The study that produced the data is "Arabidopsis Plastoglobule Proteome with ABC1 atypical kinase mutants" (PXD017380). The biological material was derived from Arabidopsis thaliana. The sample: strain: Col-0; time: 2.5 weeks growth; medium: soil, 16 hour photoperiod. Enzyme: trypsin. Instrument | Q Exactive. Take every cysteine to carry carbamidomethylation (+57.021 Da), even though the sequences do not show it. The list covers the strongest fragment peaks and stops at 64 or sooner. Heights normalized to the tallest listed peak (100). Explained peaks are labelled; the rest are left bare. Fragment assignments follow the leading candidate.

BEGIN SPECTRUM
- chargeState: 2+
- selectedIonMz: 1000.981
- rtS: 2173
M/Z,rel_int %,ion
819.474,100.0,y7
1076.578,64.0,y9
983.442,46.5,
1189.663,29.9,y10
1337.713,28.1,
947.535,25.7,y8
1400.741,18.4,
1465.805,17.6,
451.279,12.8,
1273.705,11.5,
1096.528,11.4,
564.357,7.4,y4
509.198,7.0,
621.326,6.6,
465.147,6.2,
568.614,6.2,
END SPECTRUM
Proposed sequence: NDSGYQM(ox)IEQPGTIYLR - probable, 90%
Modified residues: oxidation on M7 | Explained intensity: 57% | Order not shown by the fragments: N1-M7, P11-T13, I14-R17